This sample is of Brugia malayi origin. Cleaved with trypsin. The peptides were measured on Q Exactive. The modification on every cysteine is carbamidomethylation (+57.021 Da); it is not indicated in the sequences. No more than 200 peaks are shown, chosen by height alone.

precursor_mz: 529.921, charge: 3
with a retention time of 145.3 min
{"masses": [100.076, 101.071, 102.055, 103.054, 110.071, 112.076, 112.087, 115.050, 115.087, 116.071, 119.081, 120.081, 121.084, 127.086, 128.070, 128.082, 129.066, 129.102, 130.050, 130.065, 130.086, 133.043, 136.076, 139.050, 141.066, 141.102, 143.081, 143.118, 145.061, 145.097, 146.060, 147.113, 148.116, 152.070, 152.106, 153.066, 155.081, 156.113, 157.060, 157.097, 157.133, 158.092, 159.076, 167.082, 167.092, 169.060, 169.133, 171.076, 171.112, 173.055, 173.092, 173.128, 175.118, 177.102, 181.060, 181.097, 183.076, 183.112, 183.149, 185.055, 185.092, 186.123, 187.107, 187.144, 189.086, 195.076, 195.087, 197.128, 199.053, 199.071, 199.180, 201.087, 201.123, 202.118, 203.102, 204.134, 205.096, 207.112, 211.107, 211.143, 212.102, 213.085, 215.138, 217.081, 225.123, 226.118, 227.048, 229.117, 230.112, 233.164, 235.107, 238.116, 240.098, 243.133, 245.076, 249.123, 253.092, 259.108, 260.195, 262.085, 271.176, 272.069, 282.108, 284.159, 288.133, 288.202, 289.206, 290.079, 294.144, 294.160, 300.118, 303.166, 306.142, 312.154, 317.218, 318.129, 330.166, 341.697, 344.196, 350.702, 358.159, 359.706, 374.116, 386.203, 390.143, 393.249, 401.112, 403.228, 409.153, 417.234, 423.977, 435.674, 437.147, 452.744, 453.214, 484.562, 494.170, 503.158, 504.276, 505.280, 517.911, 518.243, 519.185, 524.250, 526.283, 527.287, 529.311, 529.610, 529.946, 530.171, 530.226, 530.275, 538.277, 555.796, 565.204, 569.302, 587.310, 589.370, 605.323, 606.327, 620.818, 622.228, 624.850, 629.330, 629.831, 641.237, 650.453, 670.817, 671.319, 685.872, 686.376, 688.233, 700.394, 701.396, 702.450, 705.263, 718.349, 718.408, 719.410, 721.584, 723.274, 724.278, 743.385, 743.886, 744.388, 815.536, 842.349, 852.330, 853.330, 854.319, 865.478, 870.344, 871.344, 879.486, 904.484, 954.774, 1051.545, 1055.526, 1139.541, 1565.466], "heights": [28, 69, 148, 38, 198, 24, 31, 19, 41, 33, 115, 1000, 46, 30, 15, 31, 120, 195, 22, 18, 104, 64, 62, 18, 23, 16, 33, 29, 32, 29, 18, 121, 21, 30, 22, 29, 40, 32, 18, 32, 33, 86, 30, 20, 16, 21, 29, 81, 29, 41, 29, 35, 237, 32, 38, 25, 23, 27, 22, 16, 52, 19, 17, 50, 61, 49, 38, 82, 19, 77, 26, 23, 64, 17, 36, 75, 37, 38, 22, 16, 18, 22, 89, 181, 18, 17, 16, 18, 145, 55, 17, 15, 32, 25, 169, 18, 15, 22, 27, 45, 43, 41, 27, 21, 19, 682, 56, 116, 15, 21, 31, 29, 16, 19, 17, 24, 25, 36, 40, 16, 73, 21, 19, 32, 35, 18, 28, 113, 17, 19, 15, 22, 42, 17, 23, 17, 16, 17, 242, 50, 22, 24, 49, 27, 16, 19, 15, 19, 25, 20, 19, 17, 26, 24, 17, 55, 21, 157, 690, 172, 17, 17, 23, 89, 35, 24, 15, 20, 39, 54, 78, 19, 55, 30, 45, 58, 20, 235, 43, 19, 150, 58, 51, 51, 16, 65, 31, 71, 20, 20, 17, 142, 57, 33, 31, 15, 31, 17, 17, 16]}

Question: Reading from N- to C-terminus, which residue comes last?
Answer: R, arginine.

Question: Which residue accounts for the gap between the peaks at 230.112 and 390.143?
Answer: The gap is 160.031, which matches cysteine (C) with carbamidomethylation, residue mass 160.031.

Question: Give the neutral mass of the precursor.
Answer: 1586.741 Da, found by subtracting 1.00728 from the m/z and multiplying the difference by 3.

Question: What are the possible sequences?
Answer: TQCEFGFLTTDIR [99%]

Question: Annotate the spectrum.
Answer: 120.081 (imm F), 605.323 (y5), 288.202 (y2), 504.276 (y4), 175.118 (y1), 718.408 (y6), 217.081 (TD internal), 606.327 (y5 isotope), 723.274 (b6), 102.055 (imm E), 230.112 (b2), 870.344 (b7), 290.079 (CE internal), 403.228 (y3), 215.138 (LT internal), 158.092 (y1-NH3), 197.128 (LT-H2O internal), 199.071 (TD-H2O internal), 852.330 (b7-H2O), 101.071 (imm Q), 201.123 (DI-CO internal), 133.043 (imm C(cam)), 189.086 (TD-CO internal), 705.263 (b6-H2O), 724.278 (b6 isotope), 871.344 (b7 isotope), 289.206 (y2 isotope), 700.394 (y6-H2O), 185.092 (TT-H2O internal), 505.280 (y4 isotope), 187.144 (LT-CO internal), 519.185 (b4), 121.084 (imm F isotope), 262.085 (CE-CO internal), 719.410 (y6 isotope), 271.176 (y2-NH3), 437.147 (CEF internal), 272.069 (CE-H2O internal), 205.096 (FG internal), 203.102 (TT internal), 390.143 (b3), 386.203 (y3-NH3), 177.102 (FG-CO internal), 1051.545 (y9-H2O), 112.087 (imm R-NH3), 842.349 (a7), 904.484 (y8-H2O), 300.118 (TTD-H2O internal), 701.396 (y6-H2O isotope), 303.166 (y5 2+), 330.166 (TDI internal), 318.129 (TTD internal), 213.085 (b2-NH3), 294.160 (y5-H2O 2+), 587.310 (y5-H2O), 359.706 (y6 2+), 853.330 (b7-H2O isotope), 670.817 (y11-H2O 2+), 312.154 (TDI-H2O internal), 229.117 (DI internal), 212.102 (b2-H2O), 865.478 (y7), 202.118 (y3 2+), 452.744 (y8-H2O 2+), 565.204 (QCEF internal), 526.283 (y9-H2O 2+), 350.702 (y6-H2O 2+), 494.170 (CEFG internal)

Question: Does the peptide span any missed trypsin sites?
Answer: None were missed.